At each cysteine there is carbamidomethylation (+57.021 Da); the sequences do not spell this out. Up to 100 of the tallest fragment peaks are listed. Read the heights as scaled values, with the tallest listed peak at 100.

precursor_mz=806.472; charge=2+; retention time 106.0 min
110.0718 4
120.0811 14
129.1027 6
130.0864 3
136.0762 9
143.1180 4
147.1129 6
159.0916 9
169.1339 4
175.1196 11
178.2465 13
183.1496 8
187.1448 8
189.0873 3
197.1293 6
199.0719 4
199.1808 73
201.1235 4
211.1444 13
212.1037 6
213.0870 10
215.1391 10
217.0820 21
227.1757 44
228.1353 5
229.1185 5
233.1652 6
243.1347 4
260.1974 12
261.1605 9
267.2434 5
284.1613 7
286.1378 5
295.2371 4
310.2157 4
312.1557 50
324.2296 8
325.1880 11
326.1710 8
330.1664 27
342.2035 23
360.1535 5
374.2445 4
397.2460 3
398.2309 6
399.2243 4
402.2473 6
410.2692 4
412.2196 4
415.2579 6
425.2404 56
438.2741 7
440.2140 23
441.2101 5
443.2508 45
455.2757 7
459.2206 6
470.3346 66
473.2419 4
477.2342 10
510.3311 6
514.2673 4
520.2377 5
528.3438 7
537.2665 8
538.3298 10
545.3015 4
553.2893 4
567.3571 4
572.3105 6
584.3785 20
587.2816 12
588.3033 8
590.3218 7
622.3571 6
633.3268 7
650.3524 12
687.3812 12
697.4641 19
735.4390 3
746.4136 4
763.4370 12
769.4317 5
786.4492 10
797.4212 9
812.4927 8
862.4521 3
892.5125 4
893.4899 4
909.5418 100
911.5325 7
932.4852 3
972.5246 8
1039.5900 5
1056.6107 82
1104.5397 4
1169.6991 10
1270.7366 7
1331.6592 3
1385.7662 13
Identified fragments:
m/z 147.1129: y1
m/z 260.1974: y2
m/z 470.3346: y4
m/z 584.3785: y5
m/z 697.4641: y6
m/z 812.4927: y7
m/z 909.5418: y8
m/z 455.2757: y8++
m/z 1056.6107: y9
m/z 1169.6991: y10
m/z 1270.7366: y11
m/z 1385.7662: y12
m/z 227.1757: b2
m/z 342.2035: b3
m/z 443.2508: b4
m/z 129.1027: y1-H2O
m/z 130.0864: y1-NH3
m/z 567.3571: y5-NH3
m/z 398.2309: y7-NH3++
m/z 892.5125: y8-NH3
m/z 1039.5900: y9-NH3
m/z 425.2404: b4-H2O
m/z 538.3298: b5-H2O
m/z 199.1808: a2
m/z 415.2579: a4
m/z 183.1496: int PL-CO
m/z 187.1448: int TI-CO
m/z 189.0873: int DT-CO
m/z 197.1293: int TI-H2O
m/z 199.0719: int DT-H2O
m/z 201.1235: int ID-CO
m/z 211.1444: int PL
m/z 212.1037: int NP
m/z 213.0870: int PD
m/z 215.1391: int TI
m/z 217.0820: int DT
m/z 228.1353: int IN
m/z 229.1185: int ID
m/z 233.1652: int IF-CO
m/z 261.1605: int IF
m/z 312.1557: int IDT-H2O
m/z 324.2296: int PLL
m/z 325.1880: int INP
m/z 326.1710: int PDI
m/z 330.1664: int IDT
m/z 360.1535: int FPD
m/z 438.2741: int INPL
m/z 440.2140: int PDIN
m/z 473.2419: int IFPD
m/z 477.2342: int DTIF
m/z 537.2665: int PDINP
m/z 650.3524: int PDINPL
m/z 120.0811: F immonium
Assignment: LIDTIFPDINPLLK (prob. 0.99)
Chemical formula: C77H126N16O21; Matched intensity: 77%; Bond coverage: 11 of 13; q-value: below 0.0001; Precursor neutral mass: 1610.929 Da; Residues whose order the peaks leave open: P11-L12

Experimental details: Species sampled: Moorella thermoacetica ATCC 39073. The sample: strain: ATCC 39073. The protein sample was treated with trypsin for digestion. Instrument: Orbitrap Fusion Lumos (fragmentation by HCD).